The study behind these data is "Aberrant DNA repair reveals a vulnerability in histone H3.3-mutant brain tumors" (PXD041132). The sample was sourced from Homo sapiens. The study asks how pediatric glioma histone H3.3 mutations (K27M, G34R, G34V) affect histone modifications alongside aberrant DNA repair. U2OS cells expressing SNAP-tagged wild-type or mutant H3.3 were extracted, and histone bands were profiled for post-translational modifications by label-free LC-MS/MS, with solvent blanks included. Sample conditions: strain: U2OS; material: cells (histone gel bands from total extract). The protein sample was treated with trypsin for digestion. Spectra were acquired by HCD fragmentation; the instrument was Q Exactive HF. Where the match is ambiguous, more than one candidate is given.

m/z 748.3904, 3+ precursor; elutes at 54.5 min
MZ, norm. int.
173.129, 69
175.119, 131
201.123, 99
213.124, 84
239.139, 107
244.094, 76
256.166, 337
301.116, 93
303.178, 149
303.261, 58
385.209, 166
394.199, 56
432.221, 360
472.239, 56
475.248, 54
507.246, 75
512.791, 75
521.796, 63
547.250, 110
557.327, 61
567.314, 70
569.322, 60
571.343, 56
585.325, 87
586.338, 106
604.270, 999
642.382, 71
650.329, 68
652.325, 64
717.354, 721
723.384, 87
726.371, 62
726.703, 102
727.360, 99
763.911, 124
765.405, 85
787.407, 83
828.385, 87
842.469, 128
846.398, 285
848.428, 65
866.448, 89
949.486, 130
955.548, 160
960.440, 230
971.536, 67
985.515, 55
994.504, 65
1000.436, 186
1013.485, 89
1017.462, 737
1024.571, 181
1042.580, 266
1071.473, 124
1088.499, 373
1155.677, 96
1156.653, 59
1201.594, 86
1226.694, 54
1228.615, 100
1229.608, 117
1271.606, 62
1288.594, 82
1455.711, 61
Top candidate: AK[Propionyl]ESLKELSLAGNELGDEGAR
How sure: 90%
Modifications: propionylation on K2 | Chemical formula: C94H159N27O36 | Calculated monoisotopic mass: 2242.1441 Da | Precursor mass error: +2.3 ppm | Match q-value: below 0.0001 | From protein: Ribonuclease inhibitor (RNH1, P13489) | Species: Homo sapiens | Neutral mass: 2242.149 Da
Fragment annotation:
m/z 173.129: int(SL-CO)
m/z 175.119: y1
m/z 201.123: int(SL)
m/z 239.139: b2-NH3
m/z 244.094: int(NE)
m/z 256.166: b2
m/z 301.116: int(GNE)
m/z 303.178: y3
m/z 385.209: b3
m/z 432.221: y4
m/z 472.239: b4
m/z 512.791: b9-H2O 2+
m/z 521.796: b9 2+
m/z 547.250: y5
m/z 557.327: a5
m/z 567.314: b5-H2O
m/z 585.325: b5
m/z 604.270: y6
m/z 717.354: y7
m/z 763.911: b14 2+
m/z 828.385: y8-H2O
m/z 842.469: b7
m/z 846.398: y8
m/z 955.548: b8
m/z 960.440: y9
m/z 994.504: y19 2+
m/z 1000.436: y10-NH3
m/z 1017.462: y10
m/z 1024.571: b9-H2O
m/z 1042.580: b9
m/z 1071.473: y11-NH3
m/z 1088.499: y11
m/z 1201.594: y12
m/z 1226.694: b11